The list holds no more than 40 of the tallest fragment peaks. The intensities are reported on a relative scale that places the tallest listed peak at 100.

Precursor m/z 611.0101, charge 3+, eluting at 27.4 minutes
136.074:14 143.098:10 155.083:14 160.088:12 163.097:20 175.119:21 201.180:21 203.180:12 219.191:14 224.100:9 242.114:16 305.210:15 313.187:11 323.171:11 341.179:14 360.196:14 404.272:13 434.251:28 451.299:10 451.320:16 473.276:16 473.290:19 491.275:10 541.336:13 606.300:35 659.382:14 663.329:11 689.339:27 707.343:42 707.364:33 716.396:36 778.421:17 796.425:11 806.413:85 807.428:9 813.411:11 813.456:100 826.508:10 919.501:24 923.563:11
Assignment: (itraq8)-EGDTVIVPGSVLGAGR
Est. probability: 99%
Next best: -
Chemical formula: C72[13C]7H135N22[15N]O26
Matched intensity: 65%
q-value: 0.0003
Source protein: Large ribosomal subunit protein eL18 (rpl18e, A0A097QTK6)
Protein's organism: Thermococcus eurythermalis
Stretches of unproven order: S10-V11, G13-G15
Peaks accounted for:
136.074 14 unknown
143.098 10 unknown
155.083 14 unknown
160.088 12 unknown
163.097 20 unknown
175.119 21 y(1)
201.180 21 unknown
203.180 12 unknown
219.191 14 unknown
224.100 9 internal-PGS-H2O
242.114 16 internal-PGS
305.210 15 whole tag
313.187 11 unknown
323.171 11 unknown
341.179 14 internal-VPGS
360.196 14 y(4)
404.272 13 unknown
434.251 28 b(1)
451.299 10 unknown
451.320 16 unknown
473.276 16 y(5)
473.290 19 unknown
491.275 10 b(2)
541.336 13 unknown
606.300 35 b(3)
659.382 14 y(7)
663.329 11 unknown
689.339 27 b(4)-H2O
707.343 42 b(4)
707.364 33 unknown
716.396 36 y(8)
778.421 17 a(5)
796.425 11 y(9)-NH3
806.413 85 b(5)
807.428 9 unknown
813.411 11 unknown
813.456 100 y(9)
826.508 10 unknown
919.501 24 b(6)
923.563 11 unknown

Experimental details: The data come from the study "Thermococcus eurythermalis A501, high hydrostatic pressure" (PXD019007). The specimen is from Thermococcus eurythermalis. enzyme=trypsin. Acquisition instrument: TripleTOF 5600.